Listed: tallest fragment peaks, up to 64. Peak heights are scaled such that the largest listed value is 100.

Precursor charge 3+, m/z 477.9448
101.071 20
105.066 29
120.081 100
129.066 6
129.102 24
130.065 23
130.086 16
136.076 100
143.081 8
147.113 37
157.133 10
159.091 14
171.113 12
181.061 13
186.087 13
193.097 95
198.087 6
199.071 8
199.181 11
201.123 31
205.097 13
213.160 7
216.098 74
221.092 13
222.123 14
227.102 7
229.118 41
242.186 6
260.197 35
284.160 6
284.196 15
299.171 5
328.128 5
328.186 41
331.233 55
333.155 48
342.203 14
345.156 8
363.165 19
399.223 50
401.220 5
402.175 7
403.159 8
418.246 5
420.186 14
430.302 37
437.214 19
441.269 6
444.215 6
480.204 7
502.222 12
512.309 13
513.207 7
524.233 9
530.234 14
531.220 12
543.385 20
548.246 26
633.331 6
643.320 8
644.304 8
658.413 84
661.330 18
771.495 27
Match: SQFGQILDIVALK, very high, 99%
PTMs: none
Share of listed intensity explained: 69%
Backbone bonds with an ion: 11 of 12
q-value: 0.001
Taxon: Drosophila melanogaster
Measured neutral mass: 1430.813 Da
Termini: one end was not made by the enzyme
Explained peaks:
mz,ion
147.113,y1
260.197,y2
331.233,y3
430.302,y4
543.385,y5
658.413,y6
771.495,y7
216.098,b2
363.165,b3
420.186,b4
548.246,b5
661.330,b6
129.102,y1-H2O
130.086,y1-NH3
242.186,y2-H2O
198.087,b2-H2O
199.071,b2-NH3
345.156,b3-H2O
402.175,b4-H2O
403.159,b4-NH3
530.234,b5-H2O
531.220,b5-NH3
643.320,b6-H2O
644.304,b6-NH3
633.331,a6
171.113,internal VA
186.087,internal GQ
201.123,internal LD-CO
205.097,internal FG
213.160,internal IV
229.118,internal LD
284.196,internal IVA
299.171,internal GQI
328.186,internal DIV
333.155,internal QFG
342.203,internal ILD
399.223,internal DIVA
441.269,internal LDIV
101.071,immonium Q
120.081,immonium F

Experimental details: Taxonomy: Drosophila melanogaster. Digest: trypsin. Spectra were acquired by HCD fragmentation; the instrument was Q Exactive.